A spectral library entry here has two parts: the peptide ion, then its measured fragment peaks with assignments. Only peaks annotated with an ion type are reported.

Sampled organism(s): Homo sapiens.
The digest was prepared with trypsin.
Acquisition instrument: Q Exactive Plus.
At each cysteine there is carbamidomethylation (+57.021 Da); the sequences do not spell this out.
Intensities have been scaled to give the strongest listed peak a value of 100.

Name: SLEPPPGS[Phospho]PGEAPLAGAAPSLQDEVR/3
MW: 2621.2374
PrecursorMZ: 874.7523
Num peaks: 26
155.08 6 PG internal
173.13 20 a2
175.12 7 y1
183.15 13 PL-CO internal
195.11 6 PP internal
201.12 20 b2
211.14 10 PL internal
274.19 7 y2
282.18 6 APL internal
330.17 8 b3
339.20 6 PLAG internal
349.19 4 PPPG internal
403.23 6 y3
472.25 25 y8^2
507.76 4 y9^2
646.31 5 y5
759.40 5 y6
846.43 10 y7
943.48 100 y8
1014.52 17 y9
1085.55 6 y10
1098.05 7 y23-H3PO4^2
1101.52 7 b12-H3PO4
1142.58 25 y11
1199.49 8 b12
1213.62 7 y12
Estimated confidence: very strong, 99%